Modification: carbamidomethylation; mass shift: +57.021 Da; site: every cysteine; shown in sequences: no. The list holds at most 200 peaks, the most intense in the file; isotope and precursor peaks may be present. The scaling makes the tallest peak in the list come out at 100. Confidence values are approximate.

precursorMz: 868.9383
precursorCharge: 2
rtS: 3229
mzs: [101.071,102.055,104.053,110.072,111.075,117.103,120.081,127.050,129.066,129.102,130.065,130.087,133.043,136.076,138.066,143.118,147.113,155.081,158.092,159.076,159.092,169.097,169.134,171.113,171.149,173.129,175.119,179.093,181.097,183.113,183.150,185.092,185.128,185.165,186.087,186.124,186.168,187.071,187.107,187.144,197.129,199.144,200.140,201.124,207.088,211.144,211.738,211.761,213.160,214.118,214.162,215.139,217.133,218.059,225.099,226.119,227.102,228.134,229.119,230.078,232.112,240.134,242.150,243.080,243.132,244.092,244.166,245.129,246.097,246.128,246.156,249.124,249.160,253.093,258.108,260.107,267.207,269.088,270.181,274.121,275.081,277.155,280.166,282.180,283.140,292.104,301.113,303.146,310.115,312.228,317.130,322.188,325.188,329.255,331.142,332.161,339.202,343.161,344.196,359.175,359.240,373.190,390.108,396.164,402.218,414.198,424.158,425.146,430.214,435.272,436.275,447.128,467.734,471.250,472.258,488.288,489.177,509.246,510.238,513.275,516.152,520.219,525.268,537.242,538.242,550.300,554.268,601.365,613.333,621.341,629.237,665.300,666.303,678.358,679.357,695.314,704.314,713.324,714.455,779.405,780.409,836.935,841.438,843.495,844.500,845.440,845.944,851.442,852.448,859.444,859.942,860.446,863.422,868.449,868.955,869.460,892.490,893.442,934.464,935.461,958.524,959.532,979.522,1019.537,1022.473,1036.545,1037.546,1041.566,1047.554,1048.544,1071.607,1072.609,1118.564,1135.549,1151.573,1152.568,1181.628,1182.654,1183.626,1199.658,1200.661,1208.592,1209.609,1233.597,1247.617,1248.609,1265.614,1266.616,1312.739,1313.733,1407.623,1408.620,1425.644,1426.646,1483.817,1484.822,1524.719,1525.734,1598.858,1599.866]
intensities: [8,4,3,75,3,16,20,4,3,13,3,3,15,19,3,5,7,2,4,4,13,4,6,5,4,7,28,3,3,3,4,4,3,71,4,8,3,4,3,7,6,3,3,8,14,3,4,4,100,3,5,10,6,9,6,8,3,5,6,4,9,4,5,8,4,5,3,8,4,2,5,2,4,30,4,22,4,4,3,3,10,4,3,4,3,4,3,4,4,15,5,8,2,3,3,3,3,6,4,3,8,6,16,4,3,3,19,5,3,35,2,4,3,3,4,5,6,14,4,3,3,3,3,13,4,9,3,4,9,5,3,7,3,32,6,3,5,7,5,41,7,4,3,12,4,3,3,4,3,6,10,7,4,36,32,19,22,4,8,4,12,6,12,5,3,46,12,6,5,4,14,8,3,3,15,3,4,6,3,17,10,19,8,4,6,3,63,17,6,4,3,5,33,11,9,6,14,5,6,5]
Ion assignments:
- 213.160: b2
- 185.165: a2
- 1265.614: y13
- 1036.545: y10
- 779.405: y7
- 435.272: y3
- 1425.644: y14
- 678.358: y6
- 175.119: y1
- 892.490: y8
- 260.107: VC internal
- 120.081: immonium F
- 1208.592: y12
- 1266.616: y13 M+1
- 390.108: CGGD internal
- 133.043: immonium C(cam)
- 1151.573: y11
- 312.228: b3
- 1524.719: y15
- 1037.546: y10 M+1
- 979.522: y9
- 1426.646: y14 M+1
- 215.139: LT internal
- 275.081: CGG internal
- 550.300: y4
- 218.059: CG internal
- 232.112: VC-CO internal
- 201.124: SL internal
- 101.071: GA-CO internal
- 322.188: y2
- 713.324: y14^2+
- 187.144: LT-CO internal
- 780.409: y7 M+1
- 173.129: SL-CO internal
- 197.129: LT-H2O internal
- 679.357: y6 M+1
- 229.119: DL internal
- 621.341: y5
- 704.314: y14-H2O^2+
- 1525.734: y15 M+1
- 214.162: b2 M+1
- 317.130: VCG internal
- 244.092: GAD internal
- 1408.620: y14-NH3
- 158.092: y1-NH3
- 230.078: GGD internal
- 187.071: AD internal
- 472.258: b4
- 159.076: TG internal
- 171.149: VV-CO internal
- 1152.568: y11 M+1
- 199.144: VV internal
- 1407.623: y14-H2O
- 186.168: a2 M+1
- 129.066: GA internal
- 183.113: SL-H2O internal
- 359.175: VVC internal
- 436.275: y3 M+1
Candidates:
- LVVCGGDGSLTGADLFR: very high
PTMs: only the fixed ones
Elemental formula: C74H121N21O25S
Theoretical neutral mass: 1735.8563 Da
Precursor mass error: +3.3 ppm
Share of listed intensity explained: 48%
Protein: ATP-dependent 6-phosphofructokinase subunit alpha (PFK1, P16861)
Precursor neutral mass: 1735.862 Da
Termini: one end was not made by the enzyme

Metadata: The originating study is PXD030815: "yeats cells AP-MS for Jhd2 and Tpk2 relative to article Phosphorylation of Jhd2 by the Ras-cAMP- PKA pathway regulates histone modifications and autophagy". The sample under study is from Saccharomyces cerevisiae. The study asks how glucose availability, via the Ras-cAMP-PKA pathway, regulates histone H3K4 trimethylation through phosphorylation of the demethylase Jhd2 by the PKA subunit Tpk2. Affinity purification-mass spectrometry of tagged Jhd2 and Tpk2 from yeast was used to find interacting proteins and to map Jhd2 phosphorylation sites (S321, S340). Enzyme used for proteolysis: trypsin. Acquired on Q Exactive HF with HCD.